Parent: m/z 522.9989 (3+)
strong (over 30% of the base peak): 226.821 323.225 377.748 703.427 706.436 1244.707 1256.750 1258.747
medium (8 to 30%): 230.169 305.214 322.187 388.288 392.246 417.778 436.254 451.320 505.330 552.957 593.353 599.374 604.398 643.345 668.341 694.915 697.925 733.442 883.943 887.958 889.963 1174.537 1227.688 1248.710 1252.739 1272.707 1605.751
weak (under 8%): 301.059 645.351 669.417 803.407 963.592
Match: (+304.21)-SIVELNK(+304.21)R
Probability: 90%
Modifications: a TMTpro tag on the N-terminus and a TMTpro tag on K7
Elemental formula: C57[13C]14H125N15[15N]4O19
Calculated monoisotopic mass: 1565.9750 Da
Mass error: -0.1 ppm
From protein: DNA polymerase III subunit gamma/tau (dnaX, Q6MH32)
Protein's organism: Bdellovibrio bacteriovorus
Precursor neutral mass: 1565.975 Da
Order taken from the database: L5-R8
Annotation: intact tag (305.214) | b1 (392.246) | y4^2 (417.778) | b2 (505.330) | b3 (604.398) | b4 (733.442) | y5 (963.592)

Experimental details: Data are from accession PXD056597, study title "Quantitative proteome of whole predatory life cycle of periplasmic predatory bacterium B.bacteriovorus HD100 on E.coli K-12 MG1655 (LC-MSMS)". Material from Bdellovibrio bacteriovorus HD100 was analysed. Sample conditions: strain: HD100 and K-12 MG1655; material: cell pellet; genotype: wild type; medium: Ca/HEPES buffer. Digestion enzyme: trypsin. Run on Orbitrap Fusion Lumos.